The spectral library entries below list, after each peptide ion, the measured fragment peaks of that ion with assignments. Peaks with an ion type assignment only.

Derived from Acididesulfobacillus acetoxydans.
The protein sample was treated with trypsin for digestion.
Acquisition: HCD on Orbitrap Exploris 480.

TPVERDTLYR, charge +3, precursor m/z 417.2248
BEGIN PEAKS
102.0557 | 1 imm. E
112.0872 | 1 imm. R-17
136.0765 | 4 imm. Y
158.0931 | 3 y1-17
169.1344 | 9 int PV-28
171.1137 | 8 a2
175.1198 | 10 y1
197.1301 | 3 int PV
199.1091 | 4 b2
321.1570 | 2 y2-17
338.1820 | 4 y2
383.5418 | 71 y9^3
411.2214 | 3 precursor-18^3
412.2259 | 6 y6^2
451.2718 | 2 y3
467.7429 | 4 y7-18^2
476.7481 | 36 y7^2
500.2510 | 2 int VERD
517.2755 | 1 y8-18^2
517.7723 | 2 y8-17^2
526.2826 | 100 y8^2
552.3139 | 6 y4
565.8034 | 2 y9-18^2
566.2958 | 5 b5-17
574.8091 | 74 y9^2
597.3009 | 3 int PVERD
649.3347 | 1 y5-18
667.3438 | 3 y5
698.3521 | 1 b6
806.4148 | 2 y6-17
935.4662 | 3 y7-17
1034.5310 | 1 y8-17
END PEAKS
Reliability: very strong, 99%

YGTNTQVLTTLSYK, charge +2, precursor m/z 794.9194
BEGIN PEAKS
101.0715 | 11 imm. Q
129.1031 | 38 y1-18
136.0764 | 57 imm. Y
147.1143 | 26 y1
216.1009 | 17 int TN
221.0936 | 26 b2
230.1157 | 13 int TQ
310.1791 | 24 y2
322.1425 | 17 b3
397.2108 | 49 y3
436.1866 | 15 b4
510.2958 | 22 y4
519.2230 | 15 b5-18
611.3443 | 30 y5
625.8381 | 10 y11-17^2
648.2638 | 10 b6-17
675.8716 | 9 y12-18^2
712.3939 | 65 y6
785.9114 | 22 precursor-18^2
786.4141 | 28 precursor-17^2
825.4764 | 100 y7
924.5451 | 86 y8
1052.6078 | 56 y9
1153.6497 | 43 y10
1267.6986 | 22 y11
END PEAKS
Reliability: very strong, 99%

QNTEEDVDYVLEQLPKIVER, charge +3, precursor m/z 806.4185
BEGIN PEAKS
101.0718 | 28 a1
102.0553 | 8 imm. E
136.0762 | 31 imm. Y
175.1195 | 20 y1
213.0887 | 10 int TE-18
225.1004 | 9 b2-18
226.0841 | 22 b2-17
231.0988 | 9 int TE
243.1104 | 18 b2
279.0977 | 7 int DY
327.1320 | 14 b3-17
371.2383 | 12 y6^2
378.1693 | 10 int VDY
403.2344 | 8 y3
427.7826 | 9 y7^2
456.1756 | 13 b4-17
516.3188 | 8 y4
556.3306 | 18 y9^2
612.8755 | 34 y10^2
700.2488 | 9 b6-17
741.4667 | 100 y6
743.9390 | 27 y12^2
800.4213 | 42 precursor-18^3
800.7504 | 83 precursor-17^3
801.4476 | 59 y13^2
850.9899 | 14 y14^2
851.4888 | 22 y14^2+i
854.5527 | 28 y7
908.5087 | 42 y15^2
913.3610 | 15 b8-18
964.0289 | 10 y16-18^2
973.0242 | 46 y16^2
982.6203 | 34 y8
1037.5465 | 10 y17^2
1038.0532 | 22 y17^2+i
1088.0676 | 15 y18^2
1111.6562 | 37 y9
1112.6630 | 39 y9+i
1175.4811 | 11 b10-18
1224.7466 | 45 y10
END PEAKS
Reliability: very strong, 99%